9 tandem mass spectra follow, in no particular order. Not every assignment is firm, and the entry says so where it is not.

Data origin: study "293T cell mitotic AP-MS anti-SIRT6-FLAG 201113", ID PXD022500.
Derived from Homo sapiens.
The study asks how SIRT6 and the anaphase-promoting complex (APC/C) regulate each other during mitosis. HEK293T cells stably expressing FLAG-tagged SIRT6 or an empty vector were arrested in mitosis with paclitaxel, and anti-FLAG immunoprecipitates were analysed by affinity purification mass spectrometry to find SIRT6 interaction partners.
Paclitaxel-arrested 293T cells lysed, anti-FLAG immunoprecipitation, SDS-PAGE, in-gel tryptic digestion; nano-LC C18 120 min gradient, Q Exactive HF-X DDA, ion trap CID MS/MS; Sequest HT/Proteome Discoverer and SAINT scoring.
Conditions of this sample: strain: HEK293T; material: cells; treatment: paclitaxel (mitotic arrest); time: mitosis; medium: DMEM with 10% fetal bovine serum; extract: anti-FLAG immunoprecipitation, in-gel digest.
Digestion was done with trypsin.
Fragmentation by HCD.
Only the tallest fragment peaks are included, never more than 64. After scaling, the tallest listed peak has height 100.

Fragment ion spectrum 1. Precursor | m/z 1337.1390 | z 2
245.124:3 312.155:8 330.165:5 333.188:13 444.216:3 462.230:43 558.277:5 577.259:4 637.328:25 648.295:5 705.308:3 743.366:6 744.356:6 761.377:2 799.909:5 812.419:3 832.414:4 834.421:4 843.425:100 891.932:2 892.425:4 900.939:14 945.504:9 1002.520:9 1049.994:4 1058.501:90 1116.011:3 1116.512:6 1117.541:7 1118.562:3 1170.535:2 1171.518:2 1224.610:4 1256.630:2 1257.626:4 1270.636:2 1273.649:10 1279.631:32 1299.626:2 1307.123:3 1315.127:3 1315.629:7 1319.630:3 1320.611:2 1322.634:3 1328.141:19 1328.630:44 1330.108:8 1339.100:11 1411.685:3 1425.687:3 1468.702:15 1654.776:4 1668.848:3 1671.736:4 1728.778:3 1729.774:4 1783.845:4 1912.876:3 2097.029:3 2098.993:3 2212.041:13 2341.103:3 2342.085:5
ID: DTILDWEDSLPDRD[Carbamidomethyl]LALADEASR, leaning
Fragment matches:
245.124,y2-NH3
312.155,b3-H2O
330.165,b3
333.188,y3
444.216,y4-H2O
462.230,y4
558.277,b5
577.259,y5
637.328,y11^2
648.295,y6
743.366,y13^2
744.356,b6
761.377,y7
799.909,y14^2
832.414,y8
834.421,y15-H2O^2
843.425,y15^2
891.932,y16-H2O^2
892.425,y16-NH3^2
900.939,y16^2
945.504,y9
1049.994,y18-NH3^2
1058.501,y18^2
1116.011,y19^2
1116.512,y19^2 iso1
1117.541,y10
1170.535,b10-H2O
1256.630,y11-NH3
1273.649,y11
1279.631,y22^2
1328.141,prec-H2O^2
1328.630,prec-NH3^2
1468.702,y13-NH3
1728.778,b14
1729.774,b14 iso1
1783.845,y16-NH3
1912.876,b16
2097.029,b18
2212.041,b19

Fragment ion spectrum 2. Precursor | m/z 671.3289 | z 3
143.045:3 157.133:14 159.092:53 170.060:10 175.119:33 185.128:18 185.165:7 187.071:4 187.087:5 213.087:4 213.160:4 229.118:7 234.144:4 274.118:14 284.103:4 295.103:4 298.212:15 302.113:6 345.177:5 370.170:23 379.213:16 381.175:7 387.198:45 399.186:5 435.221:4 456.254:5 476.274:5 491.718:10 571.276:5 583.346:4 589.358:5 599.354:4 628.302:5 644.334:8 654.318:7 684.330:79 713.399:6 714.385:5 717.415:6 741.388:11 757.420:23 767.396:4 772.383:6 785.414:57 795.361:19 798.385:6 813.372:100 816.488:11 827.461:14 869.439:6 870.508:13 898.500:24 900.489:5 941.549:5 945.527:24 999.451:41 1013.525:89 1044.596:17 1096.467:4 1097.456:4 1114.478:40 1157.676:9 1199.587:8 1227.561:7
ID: GELRDTILDWED[Dehydrated]SLPDR, leaning; or GELRDTILDWEDS[Dehydrated]LPDR, doubtful
Source protein: NAD-dependent protein deacylase sirtuin-6 (SIRT6, Q8N6T7)
Fragment matches under the best match:
159.092,imm. W
175.119,y1
187.071,b2
213.087,int. PD
229.118,int. LD
274.118,int. DW-CO
302.113,int. DW
370.170,y3-NH3
387.198,y3
456.254,b4
491.718,y8-NH3^2
654.318,b6-H2O
684.330,y6
757.420,a7
767.396,b7-H2O
785.414,b7
795.361,y7-H2O
813.372,y7
870.508,a8
898.500,b8
999.451,y8
1013.525,b9
1096.467,y9-H2O
1097.456,y9-NH3
1114.478,y9
1227.561,y10

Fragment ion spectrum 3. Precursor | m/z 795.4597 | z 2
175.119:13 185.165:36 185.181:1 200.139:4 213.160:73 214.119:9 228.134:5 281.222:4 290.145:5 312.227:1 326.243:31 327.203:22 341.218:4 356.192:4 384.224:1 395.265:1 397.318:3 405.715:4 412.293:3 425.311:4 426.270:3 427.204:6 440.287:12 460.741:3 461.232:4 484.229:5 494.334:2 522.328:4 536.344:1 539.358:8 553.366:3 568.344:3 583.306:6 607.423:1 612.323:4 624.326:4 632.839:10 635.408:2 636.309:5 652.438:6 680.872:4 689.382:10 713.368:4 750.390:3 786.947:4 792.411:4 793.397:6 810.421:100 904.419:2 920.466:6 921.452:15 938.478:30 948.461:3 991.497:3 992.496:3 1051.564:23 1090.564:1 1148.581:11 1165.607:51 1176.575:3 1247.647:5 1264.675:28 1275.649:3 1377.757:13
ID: LVIVNLQPTK[Carbamidomethyl]HDR, tentative; or LVIVNLQPTKH[Carbamidomethyl]DR, doubtful
Fragment matches under the best match:
175.119,y1
185.165,a2
200.139,int. NL-CO
213.160,b2
214.119,int. VN
228.134,int. NL
290.145,y2
312.227,int. VIV
326.243,b3
327.203,int. IVN
356.192,int. NLQ
384.224,int. PTK[Carbamidomethyl]
397.318,a4
405.715,y6^2
425.311,b4
426.270,int. VIVN
427.204,y3
440.287,int. IVNL
460.741,y7-H2O^2
461.232,y7-NH3^2
522.328,b5-NH3
539.358,b5
583.306,y9^2
612.323,y4
624.326,y10-NH3^2
632.839,y10^2
635.408,b6-NH3
636.309,int. PTK[Carbamidomethyl]HD
652.438,b6
680.872,y11-NH3^2
689.382,y11^2
713.368,y5
786.947,prec-NH3^2
792.411,y6-H2O
793.397,y6-NH3
810.421,y6
920.466,y7-H2O
921.452,y7-NH3
938.478,y7
1051.564,y8
1148.581,y9-NH3
1165.607,y9
1247.647,y10-NH3
1264.675,y10
1377.757,y11

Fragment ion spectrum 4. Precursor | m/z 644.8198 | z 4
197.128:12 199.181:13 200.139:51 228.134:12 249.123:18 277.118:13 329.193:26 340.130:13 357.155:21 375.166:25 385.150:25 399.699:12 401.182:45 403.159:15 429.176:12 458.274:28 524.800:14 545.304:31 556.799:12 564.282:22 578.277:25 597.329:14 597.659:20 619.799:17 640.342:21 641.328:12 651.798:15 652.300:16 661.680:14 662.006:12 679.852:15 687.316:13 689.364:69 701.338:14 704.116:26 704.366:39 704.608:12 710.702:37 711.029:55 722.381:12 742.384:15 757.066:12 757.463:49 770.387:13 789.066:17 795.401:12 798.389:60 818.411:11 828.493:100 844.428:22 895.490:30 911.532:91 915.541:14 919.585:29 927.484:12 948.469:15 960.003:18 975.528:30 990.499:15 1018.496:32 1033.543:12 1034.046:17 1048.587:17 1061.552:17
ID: FD[Dehydrated]TTFESARPTQTHM[Oxidation]ALVQLER, doubtful; or FDT[Dehydrated]TFESARPTQTHM[Oxidation]ALVQLER, doubtful; or FDTT[Dehydrated]FESARPTQTHM[Oxidation]ALVQLER, doubtful
Fragment matches under the best match:
429.176,b4-H2O
524.800,y9-CH4SO^2
545.304,y4
556.799,y9^2
661.680,y17^3
710.702,y18^3
757.463,y6
828.493,y7
895.490,y16-CH4SO^2
911.532,y8-CH4SO
927.484,y16^2
975.528,y8
1048.587,y9-CH4SO

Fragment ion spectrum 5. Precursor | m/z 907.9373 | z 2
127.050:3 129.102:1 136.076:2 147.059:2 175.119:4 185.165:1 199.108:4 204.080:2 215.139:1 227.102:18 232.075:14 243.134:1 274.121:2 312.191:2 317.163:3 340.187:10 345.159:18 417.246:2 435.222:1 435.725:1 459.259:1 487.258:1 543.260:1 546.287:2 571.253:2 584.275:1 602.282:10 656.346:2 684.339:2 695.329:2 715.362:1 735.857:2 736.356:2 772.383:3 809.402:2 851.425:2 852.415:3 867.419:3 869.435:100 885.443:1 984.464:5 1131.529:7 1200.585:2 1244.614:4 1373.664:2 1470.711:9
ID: C[Propionamide]GLPEIFDPPEELER, leaning
Fragment matches:
147.059,a1
175.119,y1
199.108,int. PE-CO
204.080,a2
215.139,int. EI-CO
227.102,int. PE
232.075,b2
243.134,int. EI
317.163,a3
340.187,int. LPE
345.159,b3
417.246,y3
435.222,y7^2
487.258,int. PEIF
543.260,a5
546.287,y4
571.253,b5
602.282,int. PEIFD
656.346,a6
684.339,b6
695.329,int. PPEELE
735.857,y12^2
736.356,y12^2 iso1
772.383,y6
851.425,y7-H2O
852.415,y7-NH3
869.435,y7
984.464,y8
1131.529,y9
1244.614,y10
1373.664,y11
1470.711,y12

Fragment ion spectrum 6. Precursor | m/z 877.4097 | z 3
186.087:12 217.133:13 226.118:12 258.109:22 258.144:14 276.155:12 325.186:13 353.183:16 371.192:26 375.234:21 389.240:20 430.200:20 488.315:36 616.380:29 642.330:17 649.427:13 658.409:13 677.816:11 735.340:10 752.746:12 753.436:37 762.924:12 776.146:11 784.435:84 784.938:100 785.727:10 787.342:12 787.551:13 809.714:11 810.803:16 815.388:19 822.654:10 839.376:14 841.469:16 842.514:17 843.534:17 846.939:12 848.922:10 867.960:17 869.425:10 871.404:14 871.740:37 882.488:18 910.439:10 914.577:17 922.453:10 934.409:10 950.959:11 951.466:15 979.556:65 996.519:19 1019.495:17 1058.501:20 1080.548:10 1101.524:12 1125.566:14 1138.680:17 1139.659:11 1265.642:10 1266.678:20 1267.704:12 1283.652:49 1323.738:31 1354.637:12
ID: ADKDYH[Carbamidomethyl]FKVDNDENEHQLSLR, leaning
Fragment matches:
375.234,y3
430.200,b4
488.315,y4
616.380,y5
677.816,y11^2
735.340,y12^2
753.436,y6
787.342,b6
815.388,y19^3
848.922,y14^2
871.404,prec-H2O^3
871.740,prec-NH3^3
882.488,y7
922.453,y15^2
934.409,b7
996.519,y8
1019.495,y16^2
1125.566,y9
1354.637,y11

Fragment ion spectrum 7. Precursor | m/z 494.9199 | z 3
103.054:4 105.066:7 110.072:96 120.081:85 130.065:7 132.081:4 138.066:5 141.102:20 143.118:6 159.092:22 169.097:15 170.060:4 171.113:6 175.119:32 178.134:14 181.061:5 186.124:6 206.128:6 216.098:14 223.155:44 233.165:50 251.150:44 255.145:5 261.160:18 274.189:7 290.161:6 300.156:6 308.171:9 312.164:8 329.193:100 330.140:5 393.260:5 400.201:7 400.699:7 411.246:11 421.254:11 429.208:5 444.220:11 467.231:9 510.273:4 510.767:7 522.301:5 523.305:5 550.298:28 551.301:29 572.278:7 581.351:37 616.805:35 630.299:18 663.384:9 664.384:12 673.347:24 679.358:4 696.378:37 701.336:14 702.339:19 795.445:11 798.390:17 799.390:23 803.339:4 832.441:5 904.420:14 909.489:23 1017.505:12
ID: HLGLEIPAWDGPR and a sodium ion in place of a proton (+21.982 Da), position not fixed by the fragments, fairly confident
Source protein: NAD-dependent protein deacylase sirtuin-6 (SIRT6, Q8N6T7)
Fragment matches:
110.072,imm. H
141.102,int. PA-CO
143.118,int. LG-CO
159.092,imm. W
169.097,int. PA
171.113,int. LG
175.119,y1
223.155,a2
251.150,b2
255.145,y2-NH3
290.161,b3-H2O
308.171,b3
312.164,y3-NH3
329.193,y3
393.260,a4
421.254,b4
444.220,y4
572.278,b5
616.805,y11^2
630.299,y5
673.347,y12^2
701.336,y6
798.390,y7

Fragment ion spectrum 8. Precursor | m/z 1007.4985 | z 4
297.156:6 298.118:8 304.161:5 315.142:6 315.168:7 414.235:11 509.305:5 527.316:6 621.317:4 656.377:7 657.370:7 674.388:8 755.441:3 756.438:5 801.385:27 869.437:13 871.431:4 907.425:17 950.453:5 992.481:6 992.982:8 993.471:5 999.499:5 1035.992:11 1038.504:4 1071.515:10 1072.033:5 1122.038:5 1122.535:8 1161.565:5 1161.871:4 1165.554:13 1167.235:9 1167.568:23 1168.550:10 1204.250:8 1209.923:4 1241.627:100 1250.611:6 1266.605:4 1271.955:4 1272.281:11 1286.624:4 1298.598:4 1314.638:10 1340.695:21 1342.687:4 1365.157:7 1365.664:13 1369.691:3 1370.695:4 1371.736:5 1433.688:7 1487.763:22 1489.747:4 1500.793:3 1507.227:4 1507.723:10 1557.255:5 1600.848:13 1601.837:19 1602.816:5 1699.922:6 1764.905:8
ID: [Formyl]-LVWQSSSVVFHTGAGISTASGIPDFRGPHGVWTMEER, doubtful; or LVWQS[Formyl]SSVVFHTGAGISTASGIPDFRGPHGVWTMEER, doubtful; or LVWQSS[Formyl]SVVFHTGAGISTASGIPDFRGPHGVWTMEER, doubtful; or LVWQSSS[Formyl]VVFHTGAGISTASGIPDFRGPHGVWTMEER, doubtful
Fragment matches under the best match:
304.161,y2
801.385,y13^2
907.425,y15^2
950.453,y7
992.481,y17^2
992.982,y17^2 iso1
1035.992,y18^2
1071.515,y19^2
1122.038,y20^2
1122.535,y20^2 iso1
1165.554,y21^2
1250.611,y23^2
1298.598,y11
1314.638,y25^2
1365.157,y26^2
1365.664,y26^2 iso1
1433.688,y27^2
1507.227,y28^2
1507.723,y28^2 iso1

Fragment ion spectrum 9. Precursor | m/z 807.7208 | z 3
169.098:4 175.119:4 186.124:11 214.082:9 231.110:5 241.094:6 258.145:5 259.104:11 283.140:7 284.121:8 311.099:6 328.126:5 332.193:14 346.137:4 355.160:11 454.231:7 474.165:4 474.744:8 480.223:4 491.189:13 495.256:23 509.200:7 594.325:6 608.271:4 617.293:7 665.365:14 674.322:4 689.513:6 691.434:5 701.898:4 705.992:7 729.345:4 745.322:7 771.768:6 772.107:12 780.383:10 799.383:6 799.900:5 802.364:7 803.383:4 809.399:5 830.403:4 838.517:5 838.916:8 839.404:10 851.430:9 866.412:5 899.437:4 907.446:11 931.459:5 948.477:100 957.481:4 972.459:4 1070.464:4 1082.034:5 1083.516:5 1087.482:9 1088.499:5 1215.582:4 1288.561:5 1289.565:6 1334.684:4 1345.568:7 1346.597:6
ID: [Carbamidomethyl]-NSSYVHGGLDSNGKPADAVYGQK, leaning
Fragment matches:
169.098,int. PA
186.124,int. GK
231.110,a2
241.094,b2-H2O
258.145,y2-NH3
259.104,b2
328.126,b3-H2O
332.193,y3
346.137,b3
355.160,int. PADA
454.231,int. PADAV
474.744,y9^2
491.189,b4-H2O
495.256,y4
509.200,b4
594.325,y5
608.271,b5
617.293,int. PADAVY
665.365,y6
745.322,b6
780.383,y7
830.403,y17-NH3^2
838.916,y17^2
851.430,y8
907.446,y18^2
931.459,y9-NH3
948.477,y9
972.459,b9
1070.464,b10-NH3
1082.034,y21^2
1087.482,b10
1288.561,b12
1289.565,b12 iso1
1334.684,y13
1345.568,b13